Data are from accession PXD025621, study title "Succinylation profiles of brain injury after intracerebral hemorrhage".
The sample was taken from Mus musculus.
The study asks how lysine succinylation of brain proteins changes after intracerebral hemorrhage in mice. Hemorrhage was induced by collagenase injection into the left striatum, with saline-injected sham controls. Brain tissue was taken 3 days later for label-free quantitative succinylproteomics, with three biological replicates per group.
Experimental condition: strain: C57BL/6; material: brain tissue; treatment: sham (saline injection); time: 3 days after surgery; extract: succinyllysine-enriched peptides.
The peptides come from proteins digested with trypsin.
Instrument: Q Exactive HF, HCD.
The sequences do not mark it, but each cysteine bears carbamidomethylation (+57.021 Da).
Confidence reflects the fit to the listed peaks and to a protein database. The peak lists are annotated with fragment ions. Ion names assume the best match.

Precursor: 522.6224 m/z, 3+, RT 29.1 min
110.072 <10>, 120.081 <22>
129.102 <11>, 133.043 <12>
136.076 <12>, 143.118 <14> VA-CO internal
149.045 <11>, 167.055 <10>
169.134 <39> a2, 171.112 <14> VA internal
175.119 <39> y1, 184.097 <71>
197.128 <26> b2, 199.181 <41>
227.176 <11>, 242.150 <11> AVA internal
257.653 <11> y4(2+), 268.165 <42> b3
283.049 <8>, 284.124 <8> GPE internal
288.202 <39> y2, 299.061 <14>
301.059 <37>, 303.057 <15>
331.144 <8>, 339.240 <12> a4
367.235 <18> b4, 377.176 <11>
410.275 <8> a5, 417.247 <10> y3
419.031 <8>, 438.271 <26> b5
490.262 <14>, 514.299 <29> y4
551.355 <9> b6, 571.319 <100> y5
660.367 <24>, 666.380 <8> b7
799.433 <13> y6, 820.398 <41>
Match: PVAVALDTK[+100.0160]GPEIR
Conf.: fairly confident
PTMs: succinylation on K9
Molecular formula: C69H116N18O23
Monoisotopic mass: 1564.8461 Da
Cleavages seen: 12 of 13
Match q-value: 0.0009
Neutral mass: 1564.845 Da
Order taken from the database: P1-V2